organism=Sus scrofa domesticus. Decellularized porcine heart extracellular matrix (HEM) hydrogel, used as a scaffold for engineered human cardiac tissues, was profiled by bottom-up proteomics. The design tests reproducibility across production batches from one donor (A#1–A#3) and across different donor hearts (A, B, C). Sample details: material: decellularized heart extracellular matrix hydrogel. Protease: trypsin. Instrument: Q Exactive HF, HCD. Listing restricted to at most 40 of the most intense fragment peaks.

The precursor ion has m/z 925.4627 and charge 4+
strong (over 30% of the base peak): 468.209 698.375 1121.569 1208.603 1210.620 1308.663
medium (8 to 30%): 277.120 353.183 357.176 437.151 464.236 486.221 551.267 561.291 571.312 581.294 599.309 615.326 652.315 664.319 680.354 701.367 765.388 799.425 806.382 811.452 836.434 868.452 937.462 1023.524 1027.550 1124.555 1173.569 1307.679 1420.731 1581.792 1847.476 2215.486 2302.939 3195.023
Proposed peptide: EIQDIVLTEAESVGSSAIFEC[Carbamidomethyl]LVSPSTAITSWMK - probable, 90%
Mods: carbamidomethylation on C21 | Calculated mass: 3697.8107 Da | Share of listed intensity explained: 67% | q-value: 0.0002 | Order not shown by the fragments: E1-D4, T8-C21, P25-T27, W32-K34
Explained peaks: 1208.603 y(11); 1121.569 y(10); 468.209 b(4)-18; 698.375 b(6); 561.291 y(10)(2+); 1307.679 y(12); 551.267 y(4); 353.183 b(3)-18; 357.176 int IQD; 811.452 b(7); 486.221 b(4); 1420.731 y(13); 599.309 b(5); 836.434 y(7); 652.315 y(5); 581.294 b(5)-18; 571.312 a(5); 437.151 int FEC[Carbamidomethyl]; 765.388 y(6); 1023.524 b(9)-18; 464.236 y(3); 680.354 b(6)-18; 277.120 int FE